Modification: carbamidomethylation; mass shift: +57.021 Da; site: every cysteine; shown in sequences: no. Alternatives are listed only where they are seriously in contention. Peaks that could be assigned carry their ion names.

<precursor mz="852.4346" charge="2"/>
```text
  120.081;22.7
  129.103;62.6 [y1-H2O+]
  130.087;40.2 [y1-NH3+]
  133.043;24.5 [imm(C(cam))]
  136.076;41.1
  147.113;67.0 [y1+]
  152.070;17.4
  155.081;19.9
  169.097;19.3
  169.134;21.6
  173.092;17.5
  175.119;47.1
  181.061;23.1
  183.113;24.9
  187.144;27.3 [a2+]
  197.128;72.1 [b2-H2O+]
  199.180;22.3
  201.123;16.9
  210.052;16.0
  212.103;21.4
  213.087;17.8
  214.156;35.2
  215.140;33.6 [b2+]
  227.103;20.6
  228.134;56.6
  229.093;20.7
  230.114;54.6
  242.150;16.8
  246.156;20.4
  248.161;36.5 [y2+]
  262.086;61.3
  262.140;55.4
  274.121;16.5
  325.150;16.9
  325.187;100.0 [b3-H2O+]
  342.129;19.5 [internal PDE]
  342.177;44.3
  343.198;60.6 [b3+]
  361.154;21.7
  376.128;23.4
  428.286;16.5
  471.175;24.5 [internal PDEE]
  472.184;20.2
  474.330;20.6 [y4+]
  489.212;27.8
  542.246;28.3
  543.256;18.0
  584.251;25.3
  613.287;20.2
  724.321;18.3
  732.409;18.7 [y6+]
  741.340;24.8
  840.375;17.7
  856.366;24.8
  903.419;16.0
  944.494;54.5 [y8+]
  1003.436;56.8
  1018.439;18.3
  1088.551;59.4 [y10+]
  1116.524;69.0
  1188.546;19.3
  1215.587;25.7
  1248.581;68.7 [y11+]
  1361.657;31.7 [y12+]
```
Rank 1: ITQLCGSPDEELLTK, high
Theoretical neutral mass: 1702.8448 Da; Error: +5.8 ppm; Bonds covered: 9 of 14; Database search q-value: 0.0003; Taxon: Caenorhabditis elegans; Neutral mass: 1702.855 Da

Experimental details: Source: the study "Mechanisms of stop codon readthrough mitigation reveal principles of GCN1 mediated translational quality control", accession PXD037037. The study's record names Caenorhabditis elegans and Homo sapiens. Digested with trypsin. MS/MS on Q Exactive HF, fragmentation by HCD.